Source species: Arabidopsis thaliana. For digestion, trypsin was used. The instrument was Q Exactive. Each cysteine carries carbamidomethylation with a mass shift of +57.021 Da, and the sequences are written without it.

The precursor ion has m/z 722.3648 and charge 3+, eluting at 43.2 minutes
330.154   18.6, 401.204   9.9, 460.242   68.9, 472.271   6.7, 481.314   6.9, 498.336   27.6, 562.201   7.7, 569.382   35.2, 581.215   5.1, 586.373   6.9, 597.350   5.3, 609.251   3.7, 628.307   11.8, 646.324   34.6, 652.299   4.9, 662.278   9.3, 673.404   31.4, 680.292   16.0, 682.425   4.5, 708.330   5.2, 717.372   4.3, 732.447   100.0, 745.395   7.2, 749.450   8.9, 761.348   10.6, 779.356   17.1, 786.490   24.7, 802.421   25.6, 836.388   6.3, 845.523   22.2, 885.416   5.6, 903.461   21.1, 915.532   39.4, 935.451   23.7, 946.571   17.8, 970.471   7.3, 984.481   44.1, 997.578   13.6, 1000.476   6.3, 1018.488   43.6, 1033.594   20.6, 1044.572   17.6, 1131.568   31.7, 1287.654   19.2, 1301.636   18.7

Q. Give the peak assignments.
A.
ion	m/z
y4	460.24
y5	646.32
y6	745.40
y7	802.42
y8	903.46
y9	1018.49
y10	1131.57
y12	1287.65
b6	581.22
b7	680.29
b8	779.36
b10	935.45
y5-H2O	628.31
y9-H2O	1000.48
b7-H2O	662.28
b8-H2O	761.35
a7	652.30
int SDVV	401.20

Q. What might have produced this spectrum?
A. AGSYSDVVVGVLDTGVWPESK
Confidence: 99%
Close rivals: n/a

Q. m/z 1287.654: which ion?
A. The ion y12 gives the peak at m/z 1287.654; it corresponds to the last 12 residues (GVLDTGVWPESK), charge 1+.

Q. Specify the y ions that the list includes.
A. y4, y5, y6, y7, y8, y9, y10 and y12.